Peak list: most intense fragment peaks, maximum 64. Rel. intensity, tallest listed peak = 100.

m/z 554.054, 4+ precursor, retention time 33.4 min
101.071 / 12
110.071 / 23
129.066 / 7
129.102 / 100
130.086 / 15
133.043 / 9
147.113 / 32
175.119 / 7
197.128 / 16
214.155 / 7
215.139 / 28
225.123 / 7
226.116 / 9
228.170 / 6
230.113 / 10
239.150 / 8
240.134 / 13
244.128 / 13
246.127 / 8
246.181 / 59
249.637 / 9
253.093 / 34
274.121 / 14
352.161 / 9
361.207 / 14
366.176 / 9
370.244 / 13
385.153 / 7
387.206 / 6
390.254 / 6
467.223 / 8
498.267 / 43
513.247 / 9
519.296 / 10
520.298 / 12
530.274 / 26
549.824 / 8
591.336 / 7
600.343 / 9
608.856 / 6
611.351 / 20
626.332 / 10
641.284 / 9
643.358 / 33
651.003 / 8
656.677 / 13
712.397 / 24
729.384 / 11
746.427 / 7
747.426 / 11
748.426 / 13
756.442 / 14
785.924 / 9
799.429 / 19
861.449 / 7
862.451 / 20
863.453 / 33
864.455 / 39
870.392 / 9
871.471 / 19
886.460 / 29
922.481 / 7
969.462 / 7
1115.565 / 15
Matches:
- KQIC[Carbamidomethyl]ILDKVTQSSTIHDVK, 0.99
Calculated monoisotopic mass: 2212.1886 Da
Share of listed intensity explained: 76%
Protein match: Trans-2,3-enoyl-CoA reductase-like (TECRL, Q5HYJ1)
Position in protein: 71-89
Protein's organism: Homo sapiens
Neutral mass: 2212.187 Da
Stretches of unproven order: K1-I3, K8-V9
Annotation: 101.071 [Q immonium], 110.071 [H immonium], 129.102 [y1-18], 130.086 [y1-17], 133.043 [C(cam) immonium], 147.113 [y1], 197.128 [internal TI-18], 215.139 [internal TI], 228.170 [y2-18], 230.113 [internal TQ], 239.150 [b2-18], 240.134 [b2-17], 244.128 [internal DK], 246.127 [internal IC[Carbamidomethyl]-28], 246.181 [y2], 249.637 [y4(2+)], 253.093 [internal HD], 274.121 [internal IC[Carbamidomethyl]], 352.161 [internal HDV], 361.207 [y3], 366.176 [internal IHD], 370.244 [b3], 387.206 [internal IC[Carbamidomethyl]I], 467.223 [internal TIHD], 498.267 [y4], 513.247 [b4-17], 530.274 [b4], 549.824 [b9(2+)], 591.336 [b10-18(2+)], 600.343 [b10(2+)], 611.351 [y5], 626.332 [b5-17], 643.358 [b5], 656.677 [b17(3+)], 712.397 [y6], 729.384 [y13(2+)], 756.442 [b6], 785.924 [y14(2+)], 799.429 [y7], 871.471 [b7], 886.460 [y8], 922.481 [y16(2+)], 1115.565 [y10]

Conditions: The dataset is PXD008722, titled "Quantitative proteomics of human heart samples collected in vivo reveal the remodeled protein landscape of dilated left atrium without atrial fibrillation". Taxonomy: Homo sapiens. Sample conditions: material: right atrium biopsy; clinical group: mitral valve regurgitation; fraction: 3. The proteins underwent trypsin digestion. Mass spectrometer: Q Exactive. Fragmentation method: HCD.